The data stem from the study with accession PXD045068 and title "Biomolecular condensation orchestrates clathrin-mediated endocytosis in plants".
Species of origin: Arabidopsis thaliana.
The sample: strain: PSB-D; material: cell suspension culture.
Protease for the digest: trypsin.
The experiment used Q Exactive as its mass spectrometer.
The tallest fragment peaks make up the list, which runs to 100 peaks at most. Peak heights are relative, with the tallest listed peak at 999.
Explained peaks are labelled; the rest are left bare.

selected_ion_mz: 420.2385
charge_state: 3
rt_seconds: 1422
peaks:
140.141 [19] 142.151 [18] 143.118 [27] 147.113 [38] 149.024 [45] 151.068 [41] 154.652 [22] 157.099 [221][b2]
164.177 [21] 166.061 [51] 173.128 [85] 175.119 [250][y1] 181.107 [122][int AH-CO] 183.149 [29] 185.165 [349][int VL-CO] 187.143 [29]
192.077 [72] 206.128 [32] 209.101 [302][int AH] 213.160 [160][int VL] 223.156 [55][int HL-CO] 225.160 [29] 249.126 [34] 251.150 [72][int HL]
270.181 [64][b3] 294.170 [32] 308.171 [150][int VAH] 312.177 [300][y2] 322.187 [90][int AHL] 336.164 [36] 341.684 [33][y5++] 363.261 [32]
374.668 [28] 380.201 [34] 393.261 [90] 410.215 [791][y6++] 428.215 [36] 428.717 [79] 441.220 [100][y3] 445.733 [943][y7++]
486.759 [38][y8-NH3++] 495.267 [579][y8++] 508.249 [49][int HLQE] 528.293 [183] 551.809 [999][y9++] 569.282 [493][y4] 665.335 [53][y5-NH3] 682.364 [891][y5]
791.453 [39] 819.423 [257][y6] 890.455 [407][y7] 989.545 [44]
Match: GVLVAHLQEHR [almost certain]
Modified residues: none
Calculated monoisotopic mass: 1257.6942 Da
Explained intensity: 86%
Bond coverage: 9 of 10
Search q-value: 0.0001
Observed mass: 1257.694 Da